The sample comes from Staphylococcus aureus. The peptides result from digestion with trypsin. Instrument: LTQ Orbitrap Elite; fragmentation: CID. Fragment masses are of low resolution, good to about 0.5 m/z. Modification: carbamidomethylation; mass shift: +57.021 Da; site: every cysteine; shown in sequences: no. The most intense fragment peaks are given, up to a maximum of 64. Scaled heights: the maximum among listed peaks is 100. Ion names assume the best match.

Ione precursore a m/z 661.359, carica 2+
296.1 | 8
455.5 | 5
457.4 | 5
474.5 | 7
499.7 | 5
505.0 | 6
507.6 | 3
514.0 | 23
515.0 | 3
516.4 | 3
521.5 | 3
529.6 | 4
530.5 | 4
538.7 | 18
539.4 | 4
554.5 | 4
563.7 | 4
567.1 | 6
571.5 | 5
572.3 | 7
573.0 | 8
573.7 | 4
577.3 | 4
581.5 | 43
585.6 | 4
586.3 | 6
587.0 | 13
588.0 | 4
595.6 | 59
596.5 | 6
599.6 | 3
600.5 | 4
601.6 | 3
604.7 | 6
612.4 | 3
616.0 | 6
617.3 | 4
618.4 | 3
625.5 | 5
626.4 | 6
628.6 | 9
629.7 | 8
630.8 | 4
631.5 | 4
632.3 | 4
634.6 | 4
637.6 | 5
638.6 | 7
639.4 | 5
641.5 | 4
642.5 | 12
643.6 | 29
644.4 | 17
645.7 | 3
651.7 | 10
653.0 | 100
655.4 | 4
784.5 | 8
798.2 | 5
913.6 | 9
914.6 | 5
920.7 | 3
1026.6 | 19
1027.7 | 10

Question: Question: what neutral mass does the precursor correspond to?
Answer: Multiplying (m/z − 1.00728) by 2 gives a neutral mass of 1320.703 Da.

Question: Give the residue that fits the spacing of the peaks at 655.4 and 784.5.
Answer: Observed difference: 129.1. Matching residue: glutamate (E). Residue mass: 129.0.

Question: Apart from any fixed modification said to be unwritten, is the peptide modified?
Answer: No reportable modification.

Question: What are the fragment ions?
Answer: 296.1 (y2+), 455.5 (b4+), 655.4 (b6+), 784.5 (b7+), 913.6 (b8+), 1026.6 (b9+), 514.0 (b9++), 595.6 (b10++), 539.4 (b5-NH3+), 914.6 (b8+ isotope), 1027.7 (b9+ isotope)

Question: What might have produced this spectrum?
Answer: LRGKTVEELYN
Conf.: 99%
Other candidates: none

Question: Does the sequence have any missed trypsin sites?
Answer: n = 2; after R2 and K4.